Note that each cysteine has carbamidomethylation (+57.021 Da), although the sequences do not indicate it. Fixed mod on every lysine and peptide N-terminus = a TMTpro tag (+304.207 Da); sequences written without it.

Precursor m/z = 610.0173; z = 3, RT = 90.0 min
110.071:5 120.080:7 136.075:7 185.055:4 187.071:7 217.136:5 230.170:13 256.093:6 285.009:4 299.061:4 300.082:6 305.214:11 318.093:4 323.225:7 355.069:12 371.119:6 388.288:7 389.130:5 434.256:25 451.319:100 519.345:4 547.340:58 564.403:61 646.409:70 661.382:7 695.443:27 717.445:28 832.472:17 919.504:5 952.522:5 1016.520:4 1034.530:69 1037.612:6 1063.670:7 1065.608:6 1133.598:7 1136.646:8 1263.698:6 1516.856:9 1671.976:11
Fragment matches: y1 (451.32), b3 (646.41), b7 (1034.53), y2 (564.40), b2 (547.34), b4 (717.45), y3 (695.44), b1 (434.26), b5 (832.47), tag ion (305.21), internal AD (187.07), b8 (1133.60), y9-H2O (1263.70), internal DSD-H2O (300.08), b6 (919.50), internal ADSD (389.13), a2 (519.35), internal DSD (318.09), b7-H2O (1016.52)
Assignment: EIVADSDVMLK
ID confidence: 0.99
Mods: only the fixed ones | Elemental formula: C68[13C]14H140N14[15N]4O25S | Calculated monoisotopic mass: 1827.0309 Da | Mass error: -0.4 ppm | Bonds covered: 10 of 10 | Neutral mass: 1827.030 Da | Residues the ladder does not order: none

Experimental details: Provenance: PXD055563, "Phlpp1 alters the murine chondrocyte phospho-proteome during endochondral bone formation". The sample was obtained from Mus musculus. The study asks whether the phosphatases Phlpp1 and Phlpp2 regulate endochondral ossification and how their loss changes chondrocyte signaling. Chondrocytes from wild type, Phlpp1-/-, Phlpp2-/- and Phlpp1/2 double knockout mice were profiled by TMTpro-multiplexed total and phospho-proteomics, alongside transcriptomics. Experimental condition: material: chondrocytes; extract: total protein (unenriched); fraction: 10. Protease used: trypsin. The peptides were measured on Orbitrap Fusion Lumos.